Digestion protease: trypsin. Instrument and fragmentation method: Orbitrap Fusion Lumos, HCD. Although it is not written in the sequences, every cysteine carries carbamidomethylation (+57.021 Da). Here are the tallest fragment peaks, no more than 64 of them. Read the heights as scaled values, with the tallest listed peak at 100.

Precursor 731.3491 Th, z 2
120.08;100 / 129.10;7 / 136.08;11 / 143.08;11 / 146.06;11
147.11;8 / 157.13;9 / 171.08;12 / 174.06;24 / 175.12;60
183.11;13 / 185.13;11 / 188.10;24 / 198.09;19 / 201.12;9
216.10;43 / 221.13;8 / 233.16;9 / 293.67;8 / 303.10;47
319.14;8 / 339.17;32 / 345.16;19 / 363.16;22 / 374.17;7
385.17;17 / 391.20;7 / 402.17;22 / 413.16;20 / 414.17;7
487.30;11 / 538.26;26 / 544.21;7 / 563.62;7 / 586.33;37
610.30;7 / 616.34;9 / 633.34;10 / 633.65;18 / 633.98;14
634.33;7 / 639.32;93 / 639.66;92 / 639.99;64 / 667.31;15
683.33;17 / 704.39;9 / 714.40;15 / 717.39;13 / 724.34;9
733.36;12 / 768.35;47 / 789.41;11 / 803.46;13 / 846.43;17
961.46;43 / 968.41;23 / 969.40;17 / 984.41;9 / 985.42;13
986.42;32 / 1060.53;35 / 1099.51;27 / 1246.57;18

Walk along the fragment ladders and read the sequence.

Neutral mass 1460.684 Da (precursor m/z 731.3491, 2+).

y ladder as read from the C-terminus, with water plus a proton (19.018) as the base:
y1 175.12: +156.10 = R
y? 487.30: +312.18 = an unread stretch
y? 616.34: +129.04 = E
y? 717.39: +101.05 = T
y? 846.43: +129.04 = E
y? 961.46: +115.03 = D
y? 1060.53: +99.07 = V
From the final y ion to the whole peptide (MH+): 401.16 = an unread stretch

b fragments, read from the N-terminus, starting with one proton (1.007):
b1 174.06: +173.05 = M with the terminal +42.01
b2 303.10: +129.04 = E
b3 402.17: +99.07 = V

Together the steps give [+42.0106]-MEVVDETE[312.18]R, with each open stretch written as its mass.

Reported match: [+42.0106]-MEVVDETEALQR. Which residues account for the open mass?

Gap 312.18 -> ALQ (312.180)
The whole peptide comes to 1460.682 Da, against 1460.684 measured.

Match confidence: 99%
Annotated peaks: 146.06 a1, 174.06 b1, 175.12 y1, 303.10 b2, 374.17 a3, 402.17 b3, 487.30 y4, 616.34 y5, 717.39 y6, 846.43 y7, 961.46 y8, 1060.53 y9